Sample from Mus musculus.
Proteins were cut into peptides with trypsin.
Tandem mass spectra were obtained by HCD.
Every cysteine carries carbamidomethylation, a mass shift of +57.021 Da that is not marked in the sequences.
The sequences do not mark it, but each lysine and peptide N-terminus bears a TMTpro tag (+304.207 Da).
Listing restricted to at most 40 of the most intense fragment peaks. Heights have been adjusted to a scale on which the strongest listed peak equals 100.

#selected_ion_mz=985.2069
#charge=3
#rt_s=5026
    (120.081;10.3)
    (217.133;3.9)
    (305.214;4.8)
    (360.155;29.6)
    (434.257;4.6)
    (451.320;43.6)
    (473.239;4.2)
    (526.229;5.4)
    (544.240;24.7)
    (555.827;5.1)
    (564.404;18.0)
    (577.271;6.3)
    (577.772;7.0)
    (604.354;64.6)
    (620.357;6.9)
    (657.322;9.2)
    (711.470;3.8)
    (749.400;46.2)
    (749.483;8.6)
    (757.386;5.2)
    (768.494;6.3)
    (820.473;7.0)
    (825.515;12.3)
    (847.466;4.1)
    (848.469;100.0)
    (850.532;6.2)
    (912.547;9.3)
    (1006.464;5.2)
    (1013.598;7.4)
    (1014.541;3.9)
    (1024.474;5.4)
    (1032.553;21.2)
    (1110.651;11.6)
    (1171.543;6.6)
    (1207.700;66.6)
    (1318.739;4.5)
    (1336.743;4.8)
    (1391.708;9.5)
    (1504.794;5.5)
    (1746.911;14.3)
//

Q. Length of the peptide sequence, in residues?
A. Number of residues: 22.

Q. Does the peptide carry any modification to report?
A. No, none to report.

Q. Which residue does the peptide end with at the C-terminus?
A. It is lysine (K).

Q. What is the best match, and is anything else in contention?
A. ETVDVPSPFDLLEPPTSGGFLK
Confidence: firm, 99%

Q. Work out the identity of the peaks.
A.
imm(F) 120.081
whole tag 305.214
PFD internal 360.155
b1 434.257
y1 451.320
PFDL internal 473.239
PSPFD internal 544.240
y8 2+ 555.827
y2 564.404
y9 2+ 604.354
PSPFDL internal 657.322
y3 711.470
b4 749.400
y4 768.494
a5 820.473
y5 825.515
b5 848.469
y6 912.547
y7 1013.598
b7-H2O 1014.541
b7 1032.553
y8 1110.651
y9 1207.700
y10-H2O 1318.739
y10 1336.743
b10 1391.708
b11 1504.794
b13 1746.911

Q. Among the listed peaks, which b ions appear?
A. b1, b4, b5, b7, b10, b11 and b13.

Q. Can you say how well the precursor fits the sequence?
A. Theory gives m/z 985.2067; the error is then +0.2 ppm.